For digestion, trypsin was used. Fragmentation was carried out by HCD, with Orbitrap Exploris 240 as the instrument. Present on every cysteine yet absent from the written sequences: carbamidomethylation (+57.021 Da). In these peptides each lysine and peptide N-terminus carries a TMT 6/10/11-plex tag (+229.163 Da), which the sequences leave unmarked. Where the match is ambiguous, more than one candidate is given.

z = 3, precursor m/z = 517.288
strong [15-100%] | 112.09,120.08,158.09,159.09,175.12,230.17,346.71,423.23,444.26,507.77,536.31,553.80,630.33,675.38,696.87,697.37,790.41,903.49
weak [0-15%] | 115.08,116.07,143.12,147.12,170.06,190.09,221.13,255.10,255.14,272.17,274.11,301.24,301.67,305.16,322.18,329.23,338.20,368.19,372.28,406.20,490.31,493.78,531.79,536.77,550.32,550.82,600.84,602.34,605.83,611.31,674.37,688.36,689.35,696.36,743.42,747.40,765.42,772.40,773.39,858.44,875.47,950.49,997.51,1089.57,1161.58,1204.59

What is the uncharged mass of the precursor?
1548.842 Da, obtained as 3 × (m/z − 1.00728).

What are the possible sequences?
VDWLDRLTFR - 99%

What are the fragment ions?
m/z 444.26: b2
m/z 553.80: y8^2
m/z 175.12: y1
m/z 630.33: b3
m/z 790.41: y6-NH3
m/z 346.71: y5^2
m/z 159.09: imm(W)
m/z 120.08: imm(F)
m/z 536.31: y4
m/z 675.38: y5-NH3
m/z 112.09: imm(R-NH3)
m/z 230.17: whole tag
m/z 423.23: y3
m/z 903.49: y7-NH3
m/z 158.09: y1-NH3
m/z 507.77: b6^2
m/z 858.44: b5
m/z 602.34: a3
m/z 329.23: b1
m/z 1204.59: y9-NH3
m/z 743.42: b4
m/z 611.31: y9^2
m/z 301.24: a1
m/z 338.20: y5-NH3^2
m/z 322.18: y2
m/z 305.16: y2-NH3
m/z 1089.57: y8-NH3
m/z 406.20: y3-NH3
m/z 605.83: b8-H2O^2
m/z 997.51: b6-NH3

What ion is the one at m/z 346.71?
The peak at m/z 346.71 is the ion y5^2, which here means the last 5 residues (RLTFR), charge 2+.

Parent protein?
Phosphatidylinositol 3-kinase catalytic subunit type 3 (Pik3c3, Q6PF93), residues 190 to 199.

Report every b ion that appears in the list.
b1, b2, b3, b4, b5 and b6.